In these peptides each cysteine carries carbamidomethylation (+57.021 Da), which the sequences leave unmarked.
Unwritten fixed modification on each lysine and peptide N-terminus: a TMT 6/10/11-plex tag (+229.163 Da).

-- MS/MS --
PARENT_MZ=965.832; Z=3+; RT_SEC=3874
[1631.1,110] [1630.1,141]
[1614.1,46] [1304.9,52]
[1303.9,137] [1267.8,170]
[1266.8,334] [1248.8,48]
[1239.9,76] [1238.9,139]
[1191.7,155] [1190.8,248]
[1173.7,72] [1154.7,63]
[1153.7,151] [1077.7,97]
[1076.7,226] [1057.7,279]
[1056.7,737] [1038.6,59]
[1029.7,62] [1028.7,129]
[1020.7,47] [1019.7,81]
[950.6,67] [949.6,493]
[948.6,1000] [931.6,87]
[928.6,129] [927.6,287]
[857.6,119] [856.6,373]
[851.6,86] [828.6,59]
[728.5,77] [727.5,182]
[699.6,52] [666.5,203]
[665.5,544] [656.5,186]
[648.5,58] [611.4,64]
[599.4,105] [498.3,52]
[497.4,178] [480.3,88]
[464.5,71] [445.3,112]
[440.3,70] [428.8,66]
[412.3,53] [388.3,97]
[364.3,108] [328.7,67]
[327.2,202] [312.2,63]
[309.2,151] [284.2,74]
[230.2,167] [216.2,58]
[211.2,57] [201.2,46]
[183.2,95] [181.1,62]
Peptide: SAGPGGAEAEPLPTQLNGAPGEPAPAGPR 0.99
Chemical formula: C122[13C]4H200N35[15N]O42
Cleavages seen: 17 of 28
Protein's organism: Homo sapiens
Residues the ladder does not order: S1-A2, P4-G5, P13-L16, G21-E22, P23-A24, P25-R29
Annotated peaks: 497.4 y5+; 665.5 y7+ +PA; 851.6 y9+ +GE; 948.6 y10+ +P; 1019.7 y11+ +A; 1076.7 y12+ +G; 1190.8 y13+ +N; 1630.1 y17+; 388.3 b2+ +SA; 445.3 b3+ +G; 599.4 b5+ +PG; 656.5 b6+ +G; 727.5 b7+ +A; 364.3 b7++; 856.6 b8+ +E; 927.6 b9+ +A; 464.5 b9++; 1056.7 b10+ +E; 1153.7 b11+ +P; 1266.8 b12+ +L; 480.3 y5-NH3+; 648.5 y7-NH3+; 931.6 y10-NH3+; 1173.7 y13-NH3+; 1038.6 b10-H2O+; 699.6 a7+; 828.6 a8+; 1028.7 a10+; 1238.9 a12+; 1303.9 y14+ or b27-H2O++; 498.3 y5+ isotope; 666.5 y7+ isotope; 728.5 b7+ isotope; 857.6 b8+ isotope; 928.6 b9+ isotope; 949.6 y10+ isotope; 1057.7 b10+ isotope; 1077.7 y12+ isotope; 1154.7 b11+ isotope; 1191.7 y13+ isotope; 1267.8 b12+ isotope; 1631.1 y17+ isotope

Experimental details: Sample: Homo sapiens. Digested with trypsin. Instrument used: Orbitrap Fusion. Fragmentation used: HCD. MS2 resolution: low (0.5 m/z tolerance).